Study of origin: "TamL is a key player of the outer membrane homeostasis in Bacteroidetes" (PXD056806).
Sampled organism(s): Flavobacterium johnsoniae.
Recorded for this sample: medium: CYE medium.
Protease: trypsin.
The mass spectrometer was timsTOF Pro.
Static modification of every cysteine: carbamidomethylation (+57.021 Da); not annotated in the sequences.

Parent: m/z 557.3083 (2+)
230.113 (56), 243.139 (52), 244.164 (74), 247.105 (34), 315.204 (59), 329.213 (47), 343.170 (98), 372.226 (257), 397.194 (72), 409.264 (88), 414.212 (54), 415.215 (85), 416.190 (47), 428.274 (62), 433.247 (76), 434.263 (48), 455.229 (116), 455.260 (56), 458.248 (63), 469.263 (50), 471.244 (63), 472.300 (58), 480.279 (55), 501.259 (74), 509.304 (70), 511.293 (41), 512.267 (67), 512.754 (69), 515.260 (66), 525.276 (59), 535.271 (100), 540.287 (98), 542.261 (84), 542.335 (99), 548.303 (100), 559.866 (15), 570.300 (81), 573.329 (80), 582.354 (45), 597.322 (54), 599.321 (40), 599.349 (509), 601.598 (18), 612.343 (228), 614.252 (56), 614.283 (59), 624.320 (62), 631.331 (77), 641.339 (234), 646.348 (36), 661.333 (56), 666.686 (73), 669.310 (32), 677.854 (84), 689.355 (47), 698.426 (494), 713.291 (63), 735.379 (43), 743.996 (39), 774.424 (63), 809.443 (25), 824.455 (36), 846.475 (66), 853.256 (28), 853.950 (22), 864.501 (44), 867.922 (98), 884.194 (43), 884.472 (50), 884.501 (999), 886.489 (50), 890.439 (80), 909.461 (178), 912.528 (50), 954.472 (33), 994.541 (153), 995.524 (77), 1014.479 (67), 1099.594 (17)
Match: TQWVGAVGAPK
P(correct): 0.99
Could also be: none found
Precursor mass error: +3.8 ppm; Explained intensity: 40%; Bond coverage: 7 of 10; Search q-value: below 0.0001; Observed mass: 1112.602 Da; Residues whose order the peaks leave open: T1-Q2, A6-V7, P10-K11
Matched peaks:
mz,ion
884.501,y_9
599.349,y_7
698.426,y_8
372.226,y_4
548.303,p-H2O++
542.335,y_6
995.524,y_10-NH3
244.164,y_2
515.260,b_4
315.204,y_3
230.113,b_2
414.212,int QWV
416.190,b_3